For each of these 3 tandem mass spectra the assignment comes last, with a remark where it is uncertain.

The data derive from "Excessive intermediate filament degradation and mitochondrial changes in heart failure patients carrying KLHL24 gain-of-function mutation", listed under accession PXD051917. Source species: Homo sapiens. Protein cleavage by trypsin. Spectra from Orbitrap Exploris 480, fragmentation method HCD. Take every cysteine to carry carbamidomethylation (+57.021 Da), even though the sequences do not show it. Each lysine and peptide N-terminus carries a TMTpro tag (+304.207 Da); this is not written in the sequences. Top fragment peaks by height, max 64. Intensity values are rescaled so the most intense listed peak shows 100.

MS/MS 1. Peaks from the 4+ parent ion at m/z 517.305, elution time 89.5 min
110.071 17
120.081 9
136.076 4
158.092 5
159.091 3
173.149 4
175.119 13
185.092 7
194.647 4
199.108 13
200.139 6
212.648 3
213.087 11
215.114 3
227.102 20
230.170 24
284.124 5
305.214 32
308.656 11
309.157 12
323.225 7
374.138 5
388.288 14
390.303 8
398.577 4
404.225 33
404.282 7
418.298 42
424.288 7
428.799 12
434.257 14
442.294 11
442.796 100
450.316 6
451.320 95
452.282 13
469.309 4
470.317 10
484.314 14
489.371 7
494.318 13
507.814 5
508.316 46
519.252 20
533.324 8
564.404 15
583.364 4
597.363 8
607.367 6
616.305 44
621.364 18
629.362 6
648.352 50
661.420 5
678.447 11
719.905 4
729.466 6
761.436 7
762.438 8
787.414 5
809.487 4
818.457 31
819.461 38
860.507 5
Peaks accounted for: {"y(1) +K": 451.32, "y(2) +I": 564.40, "y(3) +N": 678.45, "b(1) +F": 452.28, "b(2)++ +K": 442.80, "b(3)++ +M": 508.32, "b(5)++ +PE": 621.36, "y(3)-NH3": 661.42, "a(1)": 424.29, "internal PEM[Oxidation]": 374.14, "imm. F": 120.08, "whole tag": 305.21}
Call: FKMPEM[Oxidation]NIK
Est. probability: 75%
Other possibilities: FKM[Oxidation]PEMNIK 25%
The site of the modification is ambiguous.

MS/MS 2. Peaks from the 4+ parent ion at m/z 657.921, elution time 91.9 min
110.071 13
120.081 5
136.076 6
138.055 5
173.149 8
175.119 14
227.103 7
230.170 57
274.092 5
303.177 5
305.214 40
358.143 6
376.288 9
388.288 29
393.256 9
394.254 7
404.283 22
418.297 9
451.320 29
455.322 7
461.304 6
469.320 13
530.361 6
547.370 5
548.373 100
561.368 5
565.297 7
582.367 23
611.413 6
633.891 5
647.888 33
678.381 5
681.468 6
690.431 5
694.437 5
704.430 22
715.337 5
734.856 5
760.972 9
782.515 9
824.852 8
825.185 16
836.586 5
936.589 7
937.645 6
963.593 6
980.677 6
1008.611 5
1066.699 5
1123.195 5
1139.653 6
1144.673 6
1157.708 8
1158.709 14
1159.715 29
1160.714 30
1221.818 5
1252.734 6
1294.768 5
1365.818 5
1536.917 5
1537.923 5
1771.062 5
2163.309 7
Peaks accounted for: {"y(1) +K": 451.32, "y(2) +P": 548.37, "y(3) +K": 980.68, "y(5) +IQ": 1221.82, "y(5)++": 611.41, "b(1) +V": 404.28, "b(2) +K": 836.59, "b(3)++ +T": 469.32, "b(5)++ +PE": 582.37, "b(6) +M": 1294.77, "b(6)++": 647.89, "b(7)++ +I": 704.43, "b(8)++ +I": 760.97, "b(10)+++ +QK": 694.44, "y(2)-H2O": 530.36, "a(1)": 376.29, "internal PEM": 358.14, "whole tag": 305.21}
Call: VKTPEMIIQKPK
Est. probability: 99%

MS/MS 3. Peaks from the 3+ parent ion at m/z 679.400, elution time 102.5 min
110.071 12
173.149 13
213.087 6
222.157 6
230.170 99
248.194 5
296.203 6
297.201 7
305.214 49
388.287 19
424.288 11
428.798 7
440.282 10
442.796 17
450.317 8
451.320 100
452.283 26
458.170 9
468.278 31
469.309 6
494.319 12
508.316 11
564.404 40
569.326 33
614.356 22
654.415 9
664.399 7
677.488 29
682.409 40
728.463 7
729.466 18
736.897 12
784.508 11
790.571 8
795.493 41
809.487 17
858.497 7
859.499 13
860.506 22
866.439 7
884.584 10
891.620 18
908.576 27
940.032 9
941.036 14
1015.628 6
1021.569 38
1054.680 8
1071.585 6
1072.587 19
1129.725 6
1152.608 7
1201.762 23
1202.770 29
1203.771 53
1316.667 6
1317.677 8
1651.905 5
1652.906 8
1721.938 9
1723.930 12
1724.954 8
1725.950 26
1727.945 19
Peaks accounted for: {"y(1) +K": 451.32, "y(2) +I": 564.40, "y(4) +MN": 809.49, "y(6) +PD": 1021.57, "y(7) +M": 1152.61, "b(1) +F": 452.28, "b(2) +K": 884.58, "b(2)++": 442.80, "b(3) +M": 1015.63, "b(3)++": 508.32, "b(5)++ +PD": 614.36, "b(7)++ +MN": 736.90, "a(1)": 424.29, "internal PDMN": 458.17, "whole tag": 305.21}
Call: FKMPDMNIK
Est. probability: 99%